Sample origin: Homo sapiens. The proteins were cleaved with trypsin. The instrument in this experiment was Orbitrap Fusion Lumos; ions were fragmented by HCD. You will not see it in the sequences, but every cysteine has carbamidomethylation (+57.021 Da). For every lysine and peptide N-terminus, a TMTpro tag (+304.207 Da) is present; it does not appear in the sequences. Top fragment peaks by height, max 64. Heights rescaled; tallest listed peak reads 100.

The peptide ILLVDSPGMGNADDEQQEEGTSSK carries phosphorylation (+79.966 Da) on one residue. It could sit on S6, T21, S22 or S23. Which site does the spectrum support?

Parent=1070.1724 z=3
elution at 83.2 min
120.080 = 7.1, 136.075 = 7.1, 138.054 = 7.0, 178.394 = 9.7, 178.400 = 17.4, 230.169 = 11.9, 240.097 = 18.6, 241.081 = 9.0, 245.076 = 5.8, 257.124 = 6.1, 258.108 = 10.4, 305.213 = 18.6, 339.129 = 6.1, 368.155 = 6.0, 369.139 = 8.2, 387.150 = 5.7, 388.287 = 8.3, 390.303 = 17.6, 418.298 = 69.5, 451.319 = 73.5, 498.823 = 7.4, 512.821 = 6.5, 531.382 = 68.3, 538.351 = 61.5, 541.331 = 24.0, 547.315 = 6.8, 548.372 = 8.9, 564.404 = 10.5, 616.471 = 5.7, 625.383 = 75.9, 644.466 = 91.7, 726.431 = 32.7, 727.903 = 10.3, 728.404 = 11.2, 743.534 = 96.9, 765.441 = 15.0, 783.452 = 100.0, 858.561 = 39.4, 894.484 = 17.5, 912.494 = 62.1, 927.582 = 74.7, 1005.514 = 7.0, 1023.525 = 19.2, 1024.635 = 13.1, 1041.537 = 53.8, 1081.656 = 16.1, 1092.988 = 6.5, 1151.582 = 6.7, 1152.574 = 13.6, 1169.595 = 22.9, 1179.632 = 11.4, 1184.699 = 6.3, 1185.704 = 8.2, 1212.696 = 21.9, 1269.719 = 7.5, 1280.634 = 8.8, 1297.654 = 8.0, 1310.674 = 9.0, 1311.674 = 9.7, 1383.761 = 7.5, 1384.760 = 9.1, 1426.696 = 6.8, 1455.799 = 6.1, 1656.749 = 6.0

S6 is the site: ILLVDS[+79.9663]PGMGNADDEQQEEGTSSK. y5 at 783.452, y6 at 912.494 and y7 at 1041.537 can be matched with the modification on S6, but not with it on T21. y3 at 625.383, y5 at 783.452 and y6 at 912.494 can be explained by S6 but not by S22. Ion(s) y3 at 625.383, y5 at 783.452 and y6 at 912.494: match for S6, no match for S23.

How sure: 0.90
Peaks accounted for:
| m/z | ion |
|---|---|
| 783.452 | y5 |
| 743.534 | b4 |
| 644.466 | b3 |
| 625.383 | y3 |
| 927.582 | b6-H3PO4 |
| 451.319 | y1 |
| 418.298 | b1 |
| 531.382 | b2 |
| 912.494 | y6 |
| 538.351 | y2 |
| 1041.537 | y7 |
| 858.561 | b5 |
| 726.431 | y4 |
| 1169.595 | y8 |
| 1212.696 | b9-H3PO4 |
| 1023.525 | y7-H2O |
| 305.213 | cleaved tag |
| 240.097 | int EQ-H2O |
| 390.303 | a1 |
| 894.484 | y6-H2O |
| 1081.656 | b8-H3PO4 |
| 765.441 | y5-H2O |
| 1152.574 | y8-NH3 |
| 1024.635 | b7-H3PO4 |
| 1179.632 | b8 |
| 258.108 | int EQ |
| 1311.674 | b9 M+1 |
| 1384.760 | b11-H3PO4 M+1 |
| 1310.674 | b9 |
| 1280.634 | y9-NH3 |
| 369.139 | int QEE-H2O |
| 1297.654 | y9 |
| 1383.761 | b11-H3PO4 |
| 1269.719 | b10-H3PO4 |
| 1426.696 | y10 |
| 1151.582 | y8-H2O |
| 257.124 | int QQ |
| 1656.749 | y12 |
| 245.076 | int DE |
| 387.150 | int QEE |
| 616.471 | a3 |